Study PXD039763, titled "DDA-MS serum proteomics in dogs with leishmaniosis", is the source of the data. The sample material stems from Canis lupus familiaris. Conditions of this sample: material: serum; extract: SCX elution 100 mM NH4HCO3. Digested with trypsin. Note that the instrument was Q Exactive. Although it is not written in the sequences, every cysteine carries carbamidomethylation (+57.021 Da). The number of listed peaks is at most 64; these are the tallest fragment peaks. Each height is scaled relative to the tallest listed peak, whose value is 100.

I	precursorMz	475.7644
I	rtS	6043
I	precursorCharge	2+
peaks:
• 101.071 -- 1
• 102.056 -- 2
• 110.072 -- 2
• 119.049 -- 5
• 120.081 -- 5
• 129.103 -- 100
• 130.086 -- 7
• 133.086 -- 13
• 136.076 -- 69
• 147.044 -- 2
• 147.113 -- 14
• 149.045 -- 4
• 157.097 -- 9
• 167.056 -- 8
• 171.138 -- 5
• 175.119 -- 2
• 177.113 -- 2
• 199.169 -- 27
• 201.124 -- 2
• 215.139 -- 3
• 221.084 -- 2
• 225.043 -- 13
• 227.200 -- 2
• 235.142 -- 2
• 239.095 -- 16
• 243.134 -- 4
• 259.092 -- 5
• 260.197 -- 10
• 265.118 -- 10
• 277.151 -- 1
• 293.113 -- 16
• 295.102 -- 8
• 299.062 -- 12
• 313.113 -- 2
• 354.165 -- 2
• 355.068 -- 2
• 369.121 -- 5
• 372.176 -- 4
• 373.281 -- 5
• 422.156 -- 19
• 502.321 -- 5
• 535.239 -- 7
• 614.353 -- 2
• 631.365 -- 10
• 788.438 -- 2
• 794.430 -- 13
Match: GVYEELLK - very strong, 99%
Modified residues: none | Mass error: +2.3 ppm | Backbone bonds with an ion: 6 of 7 | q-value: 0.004 | Species: Canis lupus | Measured neutral mass: 949.514 Da | Peptide ends: one end was not made by the enzyme
Matched peaks: 129.103 [a2] | 136.076 [Imm-Y] | 422.156 [internal YEE] | 293.113 [internal YE] | 147.113 [y1] | 794.430 [y6] | 260.197 [y2] | 631.365 [y5] | 265.118 [internal YE-CO] | 157.097 [b2] | 130.086 [y1-NH3] | 535.239 [internal YEEL] | 502.321 [y4] | 259.092 [internal EE] | 373.281 [y3] | 243.134 [internal EL] | 372.176 [internal EEL] | 215.139 [internal EL-CO] | 354.165 [internal EEL-H2O] | 102.056 [Imm-E]